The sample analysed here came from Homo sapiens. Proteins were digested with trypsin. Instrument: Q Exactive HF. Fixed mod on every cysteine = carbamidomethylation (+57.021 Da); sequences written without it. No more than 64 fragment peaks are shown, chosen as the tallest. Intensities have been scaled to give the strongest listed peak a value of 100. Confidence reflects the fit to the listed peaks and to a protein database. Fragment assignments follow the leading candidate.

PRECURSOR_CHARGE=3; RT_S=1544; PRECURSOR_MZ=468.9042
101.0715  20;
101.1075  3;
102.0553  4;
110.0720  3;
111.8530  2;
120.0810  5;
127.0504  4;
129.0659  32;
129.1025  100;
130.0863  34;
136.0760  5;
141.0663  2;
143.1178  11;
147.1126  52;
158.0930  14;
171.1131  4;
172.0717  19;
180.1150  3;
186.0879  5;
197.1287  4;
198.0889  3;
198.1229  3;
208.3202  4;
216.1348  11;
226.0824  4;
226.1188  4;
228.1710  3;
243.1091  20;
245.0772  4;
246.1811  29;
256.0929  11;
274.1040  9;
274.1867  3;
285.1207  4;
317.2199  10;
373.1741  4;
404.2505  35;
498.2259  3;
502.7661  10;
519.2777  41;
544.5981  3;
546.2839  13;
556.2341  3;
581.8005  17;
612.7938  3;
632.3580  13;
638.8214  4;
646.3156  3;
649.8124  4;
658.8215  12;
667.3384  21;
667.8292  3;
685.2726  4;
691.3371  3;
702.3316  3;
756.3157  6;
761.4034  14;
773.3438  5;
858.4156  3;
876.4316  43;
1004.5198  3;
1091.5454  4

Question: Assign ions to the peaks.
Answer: 147.11 is y1 +K; 246.18 is y2 +V; 317.22 is y3 +A; 404.25 is y4 +S; 519.28 is y5 +D; 632.36 is y6 +I; 761.40 is y7 +E; 876.43 is y8 +D; 1004.52 is y9 +K; 502.77 is y9^2; 546.28 is y10^2 +S; 581.80 is y11^2 +A; 638.82 is y12^2 +N; 667.34 is y13^2 +G; 129.07 is b2 +AG; 243.11 is b3 +N; 773.34 is b8; 129.10 is y1-18; 130.09 is y1-17; 228.17 is y2-18; 858.42 is y8-18; 658.82 is y13-17^2; 226.08 is b3-17; 756.32 is b8-17; 101.07 is a2; 143.12 is internal AV-28; 158.09 is internal NA-28; 171.11 is internal AV; 172.07 is internal GN; 186.09 is internal NA; 198.12 is internal SK-18; 216.13 is internal SK; 245.08 is internal DE; 256.09 is internal DSA-18; 274.10 is internal DSA; 373.17 is internal KDE; 101.11 is Imm-K; 102.06 is Imm-E

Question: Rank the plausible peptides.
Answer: AGNASKDEIDSAVK 0.99

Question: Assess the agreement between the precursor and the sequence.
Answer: Calc. m/z 468.9037, error +1.1 ppm.

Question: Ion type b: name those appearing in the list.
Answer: b2, b3 and b8.